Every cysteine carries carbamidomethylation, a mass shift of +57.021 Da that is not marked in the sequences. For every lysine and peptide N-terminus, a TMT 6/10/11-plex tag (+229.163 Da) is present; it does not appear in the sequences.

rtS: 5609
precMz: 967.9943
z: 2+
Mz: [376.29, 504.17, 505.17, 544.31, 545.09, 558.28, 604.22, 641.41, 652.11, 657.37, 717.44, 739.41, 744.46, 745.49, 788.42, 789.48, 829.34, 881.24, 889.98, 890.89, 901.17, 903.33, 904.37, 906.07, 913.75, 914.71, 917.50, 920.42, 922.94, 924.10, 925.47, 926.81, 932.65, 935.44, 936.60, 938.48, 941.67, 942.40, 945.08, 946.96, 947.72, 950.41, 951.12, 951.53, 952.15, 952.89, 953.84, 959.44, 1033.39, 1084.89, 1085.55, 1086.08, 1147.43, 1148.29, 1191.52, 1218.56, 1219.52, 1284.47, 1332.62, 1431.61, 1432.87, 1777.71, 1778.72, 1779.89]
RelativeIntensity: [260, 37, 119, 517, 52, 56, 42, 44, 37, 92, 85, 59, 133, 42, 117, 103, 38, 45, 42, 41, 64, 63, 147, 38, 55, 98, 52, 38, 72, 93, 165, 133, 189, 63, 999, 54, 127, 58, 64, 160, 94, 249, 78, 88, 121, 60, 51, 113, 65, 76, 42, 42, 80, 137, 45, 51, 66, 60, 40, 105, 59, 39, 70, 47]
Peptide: CDVLWEDFHQK
Match confidence: 0.90
Other candidates: none
Modifications: only the fixed ones | Molecular formula: C82[13C]8H133N19[15N]2O24S | Calculated mass: 1933.9762 Da | Precursor mass error: -1.1 ppm | Bonds covered: 7 of 10 | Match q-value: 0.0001 | Residues the ladder does not order: C1-D2, W5-D7
Peak identities: 376.29 [y1] | 504.17 [y2] | 505.17 [b2] | 604.22 [b3] | 641.41 [y3] | 657.37 [y8-18^2] | 717.44 [b4] | 788.42 [y4] | 1147.43 [b7] | 1218.56 [y7] | 1431.61 [b9]

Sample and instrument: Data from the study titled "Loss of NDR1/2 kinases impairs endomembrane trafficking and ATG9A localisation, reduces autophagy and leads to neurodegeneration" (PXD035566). Organism(s): Mus musculus. Recorded for this sample: strain: C57BL/6J background; material: hippocampus; time: postnatal day 20; extract: total proteome (phospho-enrichment flow-through), high-pH reversed-phase fraction; tmt mix: 5 control and 5 Ndr1/2 double knockout hippocampi; fraction: high-pH fraction 4. The proteins underwent trypsin digestion. Acquisition: CID on Orbitrap Eclipse. Fragments were measured at unit resolution, so match them within 0.5 m/z.